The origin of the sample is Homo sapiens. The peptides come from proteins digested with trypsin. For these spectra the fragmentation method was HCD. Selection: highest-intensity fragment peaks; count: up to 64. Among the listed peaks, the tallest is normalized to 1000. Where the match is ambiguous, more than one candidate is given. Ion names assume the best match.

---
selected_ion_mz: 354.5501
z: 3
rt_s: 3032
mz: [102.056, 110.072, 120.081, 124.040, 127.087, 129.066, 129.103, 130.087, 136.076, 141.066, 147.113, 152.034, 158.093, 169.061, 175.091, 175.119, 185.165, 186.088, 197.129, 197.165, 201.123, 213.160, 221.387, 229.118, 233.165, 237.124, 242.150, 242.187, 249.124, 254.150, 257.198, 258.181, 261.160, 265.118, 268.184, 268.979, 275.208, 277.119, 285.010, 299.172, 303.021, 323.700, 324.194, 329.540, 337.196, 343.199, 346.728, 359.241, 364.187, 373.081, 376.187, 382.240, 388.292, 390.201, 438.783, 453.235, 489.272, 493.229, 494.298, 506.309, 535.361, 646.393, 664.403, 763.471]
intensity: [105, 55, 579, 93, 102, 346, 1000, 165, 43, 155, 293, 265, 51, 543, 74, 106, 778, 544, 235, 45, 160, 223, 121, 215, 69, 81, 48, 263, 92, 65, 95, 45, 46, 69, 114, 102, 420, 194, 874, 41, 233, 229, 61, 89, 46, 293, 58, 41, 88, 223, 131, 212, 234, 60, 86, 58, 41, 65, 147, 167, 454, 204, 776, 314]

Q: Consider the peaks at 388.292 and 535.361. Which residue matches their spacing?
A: A residue mass of 147.068, that of phenylalanine (F), matches the observed gap of 147.069.

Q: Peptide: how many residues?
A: A total of 9 residues.

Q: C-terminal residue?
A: Lysine [K].

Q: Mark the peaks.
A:
y(1) +K	147.113
y(2) +K	275.208
y(3) +L	388.292
y(4) +F	535.361
y(4)++	268.184
y(5) +E	664.403
y(6) +V	763.471
y(6)++	382.240
y(7)++ +L	438.783
b(2) +GQ	186.088
b(3) +L	299.172
y(1)-H2O	129.103
y(1)-NH3	130.087
y(2)-H2O	257.198
y(2)-NH3	258.181
y(5)-H2O	646.393
y(5)-H2O++	323.700
y(5)-NH3++	324.194
y(8)-NH3++	494.298
b(2)-NH3	169.061
a(2)	158.093
internal LV-CO	185.165
internal VE-CO	201.123
internal LV	213.160
internal VE	229.118
internal FL-CO	233.165
internal QL	242.150
internal LK	242.187
internal EF-CO	249.124
internal FL	261.160
internal EF	277.119
internal VEF	376.187
internal EFL	390.201
internal LVEF	489.272
imm. E	102.056
imm. F	120.081

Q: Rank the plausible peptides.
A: GQLVEFLKK, near certain, 99%

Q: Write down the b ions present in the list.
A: b2 and b3.

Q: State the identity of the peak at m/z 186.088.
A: The peak at m/z 186.088 is assigned to b(2), which represents the first 2 residues (GQ), charge 1+.

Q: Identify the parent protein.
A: Cyclin-G-associated kinase (GAK, O14976), residues 128 to 136.

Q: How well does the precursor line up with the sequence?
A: Expected m/z 354.5500; deviation +0.4 ppm.